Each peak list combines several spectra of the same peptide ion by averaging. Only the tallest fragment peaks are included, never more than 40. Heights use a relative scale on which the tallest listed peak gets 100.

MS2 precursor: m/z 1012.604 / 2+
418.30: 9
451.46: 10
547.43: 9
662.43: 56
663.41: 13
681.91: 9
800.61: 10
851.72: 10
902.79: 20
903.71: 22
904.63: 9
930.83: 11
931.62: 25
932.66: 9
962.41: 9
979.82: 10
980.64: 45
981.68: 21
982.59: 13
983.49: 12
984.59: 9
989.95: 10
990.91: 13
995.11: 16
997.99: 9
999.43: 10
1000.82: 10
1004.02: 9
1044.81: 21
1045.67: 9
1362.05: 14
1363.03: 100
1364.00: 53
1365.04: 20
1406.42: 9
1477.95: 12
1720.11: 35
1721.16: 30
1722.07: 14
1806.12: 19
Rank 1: [iTRAQ8plex]-LEDLRIPPAYTK[iTRAQ8plex] (99%)
Mods: an iTRAQ 8-plex tag on the N-terminus and an iTRAQ 8-plex tag on K12 | Molecular formula: C79[13C]14H154N22[15N]2O25 | Calculated mass: 2023.1927 Da | Intensity explained: 56%
Interpreted peaks: 418.30 -> b1; 451.46 -> y1; 547.43 -> b2; 662.43 -> b3; 663.41 -> b3 isotope; 681.91 -> y9(2+); 903.71 -> a5; 931.62 -> b5; 932.66 -> b5 isotope; 980.64 -> y6; 981.68 -> y6 isotope; 1044.81 -> b6; 1045.67 -> b6 isotope; 1363.03 -> y9; 1364.00 -> y9 isotope; 1477.95 -> y10

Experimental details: organism=Arabidopsis thaliana. The technique used to fragment the peptides was CID. The fragment scans are low resolution (about ±0.5 m/z).